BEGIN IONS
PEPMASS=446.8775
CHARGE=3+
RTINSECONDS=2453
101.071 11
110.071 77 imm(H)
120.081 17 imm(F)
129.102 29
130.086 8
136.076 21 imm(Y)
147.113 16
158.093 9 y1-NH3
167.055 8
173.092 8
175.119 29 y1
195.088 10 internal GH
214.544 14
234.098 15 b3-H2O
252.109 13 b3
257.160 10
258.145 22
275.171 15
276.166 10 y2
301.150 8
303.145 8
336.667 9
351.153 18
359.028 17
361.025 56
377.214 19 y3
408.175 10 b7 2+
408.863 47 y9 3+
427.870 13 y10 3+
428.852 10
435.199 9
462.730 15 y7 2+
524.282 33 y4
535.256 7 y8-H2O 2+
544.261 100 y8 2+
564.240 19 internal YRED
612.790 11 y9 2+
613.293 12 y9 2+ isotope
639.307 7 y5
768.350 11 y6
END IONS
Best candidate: GGHYREDFTTR
Estimated probability: 0.99
Next best: none
Calculated mass: 1337.6113 Da; Error: -0.4 ppm; Backbone bonds with an ion: 10 of 10; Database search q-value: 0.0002; Measured neutral mass: 1337.611 Da; Stretches of unproven order: none

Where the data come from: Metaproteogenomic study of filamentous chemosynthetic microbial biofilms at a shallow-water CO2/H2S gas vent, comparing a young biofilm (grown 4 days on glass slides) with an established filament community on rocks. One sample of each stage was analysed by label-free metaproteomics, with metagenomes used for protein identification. Peptides were generated by digestion with trypsin.